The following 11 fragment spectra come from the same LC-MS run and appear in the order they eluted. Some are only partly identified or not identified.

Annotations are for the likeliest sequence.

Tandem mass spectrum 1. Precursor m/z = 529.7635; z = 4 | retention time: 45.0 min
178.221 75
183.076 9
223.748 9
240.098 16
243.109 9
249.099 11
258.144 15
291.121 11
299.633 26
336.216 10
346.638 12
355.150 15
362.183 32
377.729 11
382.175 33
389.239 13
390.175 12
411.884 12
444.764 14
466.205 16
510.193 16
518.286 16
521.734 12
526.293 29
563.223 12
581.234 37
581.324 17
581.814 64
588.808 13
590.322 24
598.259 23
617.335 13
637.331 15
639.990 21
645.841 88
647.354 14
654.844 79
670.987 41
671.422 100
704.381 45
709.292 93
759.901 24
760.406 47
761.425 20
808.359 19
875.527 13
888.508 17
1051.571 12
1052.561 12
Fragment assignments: 389.239 y(3), 518.286 y(4), 888.508 y(6), 444.764 y(6)(2+), 1051.571 y(7), 526.293 y(7)(2+), 590.322 y(8)(2+), 654.844 y(9)(2+), 704.381 y(10)(2+), 466.205 b(4), 581.234 b(5), 291.121 b(5)(2+), 709.292 b(6), 355.150 b(6)(2+), 808.359 b(7), 258.144 y(2)-H2O, 581.324 y(8)-H2O(2+), 581.814 y(8)-NH3(2+), 645.841 y(9)-H2O(2+), 759.901 y(11)-NH3(2+), 183.076 b(2)-NH3, 563.223 b(5)-H2O, 346.638 b(6)-NH3(2+), 510.193 internal QHED
Suggested sequence: AQHEDQVEQYK[GG]KELEK
Conf.: tentative
Not ruled out: AQHEDQVEQYKK[GG]ELEK (tentative)

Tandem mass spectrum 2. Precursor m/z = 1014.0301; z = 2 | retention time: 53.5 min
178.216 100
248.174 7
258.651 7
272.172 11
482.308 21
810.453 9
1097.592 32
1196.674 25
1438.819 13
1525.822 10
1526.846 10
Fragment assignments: 272.172 y(2), 482.308 y(4), 810.453 y(7), 1097.592 y(10), 1196.674 y(11), 1438.819 y(12), 1525.822 y(13)
Suggested sequence: GNTQTSK[GG]VSSLQAEPLPR
Conf.: fairly confident

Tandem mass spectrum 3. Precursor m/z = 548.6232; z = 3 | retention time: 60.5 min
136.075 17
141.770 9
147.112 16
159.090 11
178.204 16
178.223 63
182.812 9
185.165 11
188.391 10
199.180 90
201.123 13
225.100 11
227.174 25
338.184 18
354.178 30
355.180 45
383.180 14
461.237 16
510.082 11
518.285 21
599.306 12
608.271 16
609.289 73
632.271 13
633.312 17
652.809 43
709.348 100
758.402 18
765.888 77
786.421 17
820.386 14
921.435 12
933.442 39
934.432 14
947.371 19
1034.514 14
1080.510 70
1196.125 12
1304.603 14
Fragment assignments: 147.112 y(1), 518.285 y(3), 633.312 y(4), 933.442 y(6), 1080.510 y(7), 609.289 y(8)(2+), 1304.603 y(9), 652.809 y(9)(2+), 709.348 y(10)(2+), 765.888 y(11)(2+), 227.174 b(2), 199.180 a(2), 201.123 internal LS, 225.100 internal SH, 338.184 internal LSH, 159.090 Imm-W
Suggested sequence: ILLSHFNWDK[GG]EK
Conf.: leaning
Not ruled out: ILLSHFNWDKEK[GG] (doubtful)

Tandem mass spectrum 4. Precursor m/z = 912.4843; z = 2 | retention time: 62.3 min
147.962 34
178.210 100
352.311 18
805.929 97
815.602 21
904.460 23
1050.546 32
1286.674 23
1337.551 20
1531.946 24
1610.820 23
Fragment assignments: 1050.546 y(8), 1286.674 y(10), 1610.820 y(13), 805.929 y(13)(2+)
Suggested sequence: NVPNLHVMK[GG]AMQSLK
Conf.: tentative
Not ruled out: NVPNLHVMKAMQSLK[GG] (doubtful)

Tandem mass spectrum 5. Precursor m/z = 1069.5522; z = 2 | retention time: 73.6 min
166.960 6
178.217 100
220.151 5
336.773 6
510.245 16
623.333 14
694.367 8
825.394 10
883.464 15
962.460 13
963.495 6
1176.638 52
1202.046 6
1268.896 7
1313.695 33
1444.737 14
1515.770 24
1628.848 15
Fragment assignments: 1176.638 y(10), 1313.695 y(11), 1444.737 y(12), 1515.770 y(13), 1628.848 y(14), 883.464 y(15)(2+), 510.245 b(4), 623.333 b(5), 694.367 b(6), 962.460 b(8)
Suggested sequence: WSVHIAMHPQVNIYSVTR
Conf.: fairly confident

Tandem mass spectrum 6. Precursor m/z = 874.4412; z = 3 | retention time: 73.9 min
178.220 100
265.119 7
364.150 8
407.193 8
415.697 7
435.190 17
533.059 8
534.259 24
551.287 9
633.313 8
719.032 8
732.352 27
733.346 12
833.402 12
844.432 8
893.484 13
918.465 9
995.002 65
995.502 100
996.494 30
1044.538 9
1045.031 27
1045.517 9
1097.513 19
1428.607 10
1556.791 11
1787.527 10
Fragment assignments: 732.352 y(7), 833.402 y(8), 1097.513 y(10), 995.002 y(18)(2+), 1044.538 y(19)(2+), 435.190 b(4), 534.259 b(5), 407.193 a(4), 364.150 internal TDF, 995.502 y(18)(2+) M+1
Suggested sequence: ATDFVVPGPGK[GG]VEITYTPSDGTQK
Conf.: fairly confident

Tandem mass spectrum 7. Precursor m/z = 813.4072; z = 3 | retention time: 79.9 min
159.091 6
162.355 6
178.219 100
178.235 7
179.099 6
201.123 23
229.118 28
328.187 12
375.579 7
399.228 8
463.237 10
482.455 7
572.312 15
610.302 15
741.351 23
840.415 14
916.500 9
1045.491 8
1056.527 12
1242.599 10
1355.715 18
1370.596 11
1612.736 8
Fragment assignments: 463.237 y(4), 610.302 y(5), 741.351 y(6), 840.415 y(7), 1370.596 y(12), 1612.736 y(13), 229.118 b(2), 328.187 b(3), 399.228 b(4), 1045.491 b(18)-NH3(2+), 201.123 a(2)
Suggested sequence: VEVALSNIK[GG]EADNTVMFMQGK
Conf.: fairly confident

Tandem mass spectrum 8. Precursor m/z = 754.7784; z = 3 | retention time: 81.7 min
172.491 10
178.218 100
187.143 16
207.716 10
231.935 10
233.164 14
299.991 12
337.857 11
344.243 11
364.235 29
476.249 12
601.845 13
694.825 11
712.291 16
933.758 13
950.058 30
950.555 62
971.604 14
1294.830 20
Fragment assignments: 971.604 y(8), 1294.830 y(11), 950.058 y(16)(2+), 364.235 b(3), 950.555 y(16)(2+) M+1
Suggested sequence: LLHPPSHWPLIK[GG]ATVGLIR
Conf.: tentative

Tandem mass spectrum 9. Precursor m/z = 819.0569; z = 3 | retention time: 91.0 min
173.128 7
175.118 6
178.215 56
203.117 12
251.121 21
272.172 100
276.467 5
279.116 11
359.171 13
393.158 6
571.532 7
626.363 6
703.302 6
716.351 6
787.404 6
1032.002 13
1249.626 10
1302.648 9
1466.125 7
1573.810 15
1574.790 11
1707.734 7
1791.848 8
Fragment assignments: 175.118 y(1), 272.172 y(2), 716.351 y(6), 1249.626 y(9), 1573.810 y(12), 787.404 y(12)(2+), 1032.002 y(16)(2+), 279.116 b(2), 393.158 b(3), 251.121 a(2), 359.171 internal NPF
Suggested sequence: FMNPFNMPNLYQK[GG]LESDPR
Conf.: fairly confident

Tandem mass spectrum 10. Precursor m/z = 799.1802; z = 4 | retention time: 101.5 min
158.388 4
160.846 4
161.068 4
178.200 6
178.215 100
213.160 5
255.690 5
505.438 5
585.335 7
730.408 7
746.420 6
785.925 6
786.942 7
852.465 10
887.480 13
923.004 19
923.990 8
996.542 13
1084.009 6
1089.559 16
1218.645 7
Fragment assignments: 585.335 y(5), 887.480 y(15)(2+), 923.004 y(16)(2+), 996.542 y(17)(2+), 1089.559 b(11)
Suggested sequence: KVDAVFVGTGDLFAAMLLAWTHKHPNNLK
Conf.: tentative

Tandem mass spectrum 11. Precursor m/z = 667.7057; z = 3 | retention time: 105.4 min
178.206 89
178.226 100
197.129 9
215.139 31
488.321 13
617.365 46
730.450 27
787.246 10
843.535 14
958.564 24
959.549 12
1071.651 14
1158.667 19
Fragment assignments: 488.321 y(4), 617.365 y(5), 730.450 y(6), 843.535 y(7), 958.564 y(8), 1071.651 y(9), 1158.667 y(10), 215.139 a(2)
Suggested sequence: EIATWK[GG]SLDLIESLLR
Conf.: fairly confident

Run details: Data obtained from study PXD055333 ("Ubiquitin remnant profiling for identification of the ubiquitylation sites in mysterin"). Organism of origin: Homo sapiens. Recorded for this sample: strain: HEK293T; material: cells; genotype: mysterin RING finger mutant (H4014N) overexpression; extract: K-ε-GG ubiquitin remnant peptide enrichment. The proteins had been digested by trypsin. MS instrument: Orbitrap Fusion Lumos | fragmentation: HCD.